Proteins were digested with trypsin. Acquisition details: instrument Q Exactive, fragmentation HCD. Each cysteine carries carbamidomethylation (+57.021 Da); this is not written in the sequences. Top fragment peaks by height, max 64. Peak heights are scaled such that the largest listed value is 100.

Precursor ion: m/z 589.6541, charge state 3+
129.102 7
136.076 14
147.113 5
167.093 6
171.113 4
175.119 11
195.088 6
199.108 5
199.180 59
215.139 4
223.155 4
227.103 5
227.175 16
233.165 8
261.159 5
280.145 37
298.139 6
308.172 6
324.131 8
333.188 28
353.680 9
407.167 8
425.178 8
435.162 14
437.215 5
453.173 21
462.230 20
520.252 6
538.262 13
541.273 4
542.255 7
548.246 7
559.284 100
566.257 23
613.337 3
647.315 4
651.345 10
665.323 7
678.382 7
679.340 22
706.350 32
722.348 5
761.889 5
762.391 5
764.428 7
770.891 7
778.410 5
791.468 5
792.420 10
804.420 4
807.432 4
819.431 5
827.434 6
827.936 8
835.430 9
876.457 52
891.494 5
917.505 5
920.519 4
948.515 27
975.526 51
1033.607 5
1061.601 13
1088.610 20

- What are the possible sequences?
  1. LLEEGHIVGIFPEGTR (very high)

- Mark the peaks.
  167.093 -> int. GH-CO, 171.113 -> int. GI, 175.119 -> y1, 195.088 -> int. GH, 199.108 -> int. PE-CO, 199.180 -> a2, 227.103 -> int. PE, 227.175 -> b2, 233.165 -> int. IF-CO, 261.159 -> int. IF, 280.145 -> y5²⁺, 308.172 -> int. GHI, 324.131 -> int. EGH, 333.188 -> y3, 353.680 -> y6²⁺, 437.215 -> int. EGHI, 453.173 -> int. EEGH, 462.230 -> y4, 541.273 -> y5-H2O, 542.255 -> y5-NH3, 559.284 -> y5, 613.337 -> y11²⁺, 651.345 -> a6, 679.340 -> b6, 706.350 -> y6, 761.889 -> y14-H2O²⁺, 762.391 -> y14-H2O²⁺+i, 764.428 -> a7, 770.891 -> y14²⁺, 792.420 -> b7, 819.431 -> y7, 827.434 -> y15²⁺, 827.936 -> y15²⁺+i, 876.457 -> y8, 891.494 -> b8, 920.519 -> a9, 948.515 -> b9, 975.526 -> y9, 1033.607 -> a10, 1061.601 -> b10, 1088.610 -> y10

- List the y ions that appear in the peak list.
  y1, y3, y4, y5, y6, y7, y8, y9, y10, y11, y14 and y15.

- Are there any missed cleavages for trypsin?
  There are none.